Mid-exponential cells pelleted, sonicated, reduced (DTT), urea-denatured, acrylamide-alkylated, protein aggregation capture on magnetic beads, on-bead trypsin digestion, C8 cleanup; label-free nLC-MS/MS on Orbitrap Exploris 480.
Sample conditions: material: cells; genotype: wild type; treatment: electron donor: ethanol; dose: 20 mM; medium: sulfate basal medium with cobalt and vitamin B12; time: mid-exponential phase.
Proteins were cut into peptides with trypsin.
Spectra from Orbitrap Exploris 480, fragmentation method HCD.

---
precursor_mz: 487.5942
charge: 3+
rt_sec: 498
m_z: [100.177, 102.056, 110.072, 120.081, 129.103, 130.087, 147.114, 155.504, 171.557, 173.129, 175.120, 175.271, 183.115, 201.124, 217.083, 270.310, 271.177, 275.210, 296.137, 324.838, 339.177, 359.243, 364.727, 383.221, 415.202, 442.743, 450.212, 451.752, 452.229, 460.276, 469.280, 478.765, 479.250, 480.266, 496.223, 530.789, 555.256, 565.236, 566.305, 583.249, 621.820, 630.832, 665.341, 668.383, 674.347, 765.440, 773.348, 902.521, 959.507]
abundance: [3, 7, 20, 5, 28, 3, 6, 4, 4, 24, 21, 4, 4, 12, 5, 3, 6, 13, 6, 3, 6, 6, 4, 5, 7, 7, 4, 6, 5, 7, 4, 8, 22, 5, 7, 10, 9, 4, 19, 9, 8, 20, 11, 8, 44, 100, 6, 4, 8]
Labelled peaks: y1 +R at 175.120 | y6 at 668.383 | y7 +P at 765.440 | y7 2+ at 383.221 | y8 2+ +H at 451.752 | y9 +G at 959.507 | y9 2+ at 480.266 | y10 2+ +T at 530.789 | y11 2+ +A at 566.305 | y12 2+ +E at 630.832 | y13 2+ +S at 674.347 | b2 +LS at 201.124 | y8-H2O 2+ at 442.743 | y12-H2O 2+ at 621.820 | y13-H2O 2+ at 665.341 | b2-H2O at 183.115 | a2 at 173.129 | SE internal at 217.083 | TGH internal at 296.137 | Imm-E at 102.056 | Imm-H at 110.072
Interpretation: LSEATGHPAATLHR
Posterior probability: 99%
Could also be: nothing close
Calculated monoisotopic mass: 1459.7532 Da
Precursor error: +5.2 ppm
Bond coverage: 9 of 13
Order taken from the database: A9-H13